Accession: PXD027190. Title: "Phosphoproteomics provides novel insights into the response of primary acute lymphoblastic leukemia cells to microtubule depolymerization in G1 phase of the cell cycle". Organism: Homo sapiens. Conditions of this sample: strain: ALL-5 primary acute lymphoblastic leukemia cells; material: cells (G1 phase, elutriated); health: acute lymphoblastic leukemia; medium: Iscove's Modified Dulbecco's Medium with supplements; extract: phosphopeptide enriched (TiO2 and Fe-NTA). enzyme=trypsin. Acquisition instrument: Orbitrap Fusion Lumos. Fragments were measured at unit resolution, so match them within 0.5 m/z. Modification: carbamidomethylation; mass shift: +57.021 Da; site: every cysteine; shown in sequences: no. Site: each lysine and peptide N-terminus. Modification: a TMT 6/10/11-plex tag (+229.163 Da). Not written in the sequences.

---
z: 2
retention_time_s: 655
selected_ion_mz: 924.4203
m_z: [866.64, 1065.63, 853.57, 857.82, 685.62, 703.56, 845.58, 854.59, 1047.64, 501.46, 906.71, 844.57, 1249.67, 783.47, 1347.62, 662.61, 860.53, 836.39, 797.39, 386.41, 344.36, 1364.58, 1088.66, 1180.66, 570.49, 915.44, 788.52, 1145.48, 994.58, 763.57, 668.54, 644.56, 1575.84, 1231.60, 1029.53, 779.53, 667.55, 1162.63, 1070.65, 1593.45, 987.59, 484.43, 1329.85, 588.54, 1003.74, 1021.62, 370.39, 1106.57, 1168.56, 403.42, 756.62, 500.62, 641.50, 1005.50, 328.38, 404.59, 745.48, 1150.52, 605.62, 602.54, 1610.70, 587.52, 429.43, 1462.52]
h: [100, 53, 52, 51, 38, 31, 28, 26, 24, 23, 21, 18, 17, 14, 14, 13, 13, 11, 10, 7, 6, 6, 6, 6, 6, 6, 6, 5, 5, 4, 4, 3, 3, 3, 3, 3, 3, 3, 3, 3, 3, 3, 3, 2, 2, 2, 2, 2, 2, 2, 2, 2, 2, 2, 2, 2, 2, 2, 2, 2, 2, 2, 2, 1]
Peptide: RDS[Phospho]DAGSSTPTTSTR (0.75) or RDSDAGSST[Phospho]PTTSTR (0.10) or RDSDAGSSTPTTS[Phospho]TR (0.05)
These differ only in where the modification sits.
Source protein: SWI/SNF-related matrix-associated actin-dependent regulator of chromatin subfamily A member 4 (SMARCA4, P51532) | Neutral mass: 1846.826 Da
Annotation, taking the likeliest candidate: 386.41: b1; 484.43: b2-NH3; 501.46: b2; 570.49: b3-H3PO4; 644.56: y6-H2O; 662.61: y6; 668.54: b3; 685.62: b4-H3PO4; 745.48: y7-H2O; 756.62: b5-H3PO4; 763.57: y7; 783.47: b4; 788.52: b14-H3PO4 2+; 836.39: b5-H2O; 915.44: parent-H2O 2+; 987.59: b8-H3PO4; 994.58: y10; 1047.64: y11-H2O; 1065.63: y11; 1088.66: b9-H3PO4; 1162.63: y12-H2O; 1168.56: b9-H2O; 1180.66: y12; 1249.67: y13-H3PO4; 1347.62: y13; 1364.58: y14-H3PO4; 1575.84: b14-H3PO4